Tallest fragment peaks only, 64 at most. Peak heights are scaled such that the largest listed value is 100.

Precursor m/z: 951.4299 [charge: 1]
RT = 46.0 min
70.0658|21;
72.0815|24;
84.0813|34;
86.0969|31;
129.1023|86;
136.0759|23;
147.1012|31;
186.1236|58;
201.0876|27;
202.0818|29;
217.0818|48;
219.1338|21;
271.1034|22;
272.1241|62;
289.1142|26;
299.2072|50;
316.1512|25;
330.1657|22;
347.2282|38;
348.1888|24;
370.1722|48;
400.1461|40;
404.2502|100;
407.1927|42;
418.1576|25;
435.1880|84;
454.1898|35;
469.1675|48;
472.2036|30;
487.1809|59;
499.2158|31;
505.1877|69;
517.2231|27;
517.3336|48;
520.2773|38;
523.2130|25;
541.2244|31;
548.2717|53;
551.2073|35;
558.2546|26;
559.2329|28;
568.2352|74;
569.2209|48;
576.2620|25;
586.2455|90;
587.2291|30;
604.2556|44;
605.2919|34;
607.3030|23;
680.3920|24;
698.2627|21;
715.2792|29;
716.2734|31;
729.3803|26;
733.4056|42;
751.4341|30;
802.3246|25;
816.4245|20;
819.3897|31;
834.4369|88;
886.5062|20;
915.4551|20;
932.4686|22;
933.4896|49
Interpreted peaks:
y2 219.1338
b2 217.0818
b4 418.1576
b5 505.1877
b6 604.2556
y3-H2O 330.1657
b4-H2O 400.1461
b5-H2O 487.1809
b6-H2O 586.2455
b6-NH3 587.2291
b7-NH3 716.2734
b8-H2O 802.3246
a6 576.2620
int. SNS-H2O 271.1034
int. SNS 289.1142
int. SVE 316.1512
imm. V 72.0815
imm. L/I 86.0969
Proposed sequence: SESNSVESL
Est. probability: 99%
Modified residues: none
Molecular formula: C37H62N10O19
Monoisotopic mass: 950.4193 Da
Precursor error: +3.5 ppm
Share of listed intensity explained: 27%
Bonds covered: 5 of 8
Measured neutral mass: 950.423 Da
Order taken from the database: S1-E2, S3-N4, S8-L9
Probably mixed in: AEAYLGKTV, charge 1, m/z 951.51; its peaks: b2 201.0876, b3 272.1241, y3 347.2282, y4 404.2502, b4 435.1880, y5 517.3336, b5 548.2717, b6 605.2919, y7 751.4341, b8 834.4369

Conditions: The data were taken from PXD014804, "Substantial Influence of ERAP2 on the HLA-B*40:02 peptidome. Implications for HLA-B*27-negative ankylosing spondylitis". The sample analysed here came from Homo sapiens. Sample details: strain: HMy2.C1R transfected with HLA-B*40:02; material: B lymphoblastoid cells; extract: HLA class I-bound peptides (W6/32 immunoaffinity, acid elution). Prep note: protease digestion skipped. Fragmentation by HCD; spectra measured on Q Exactive.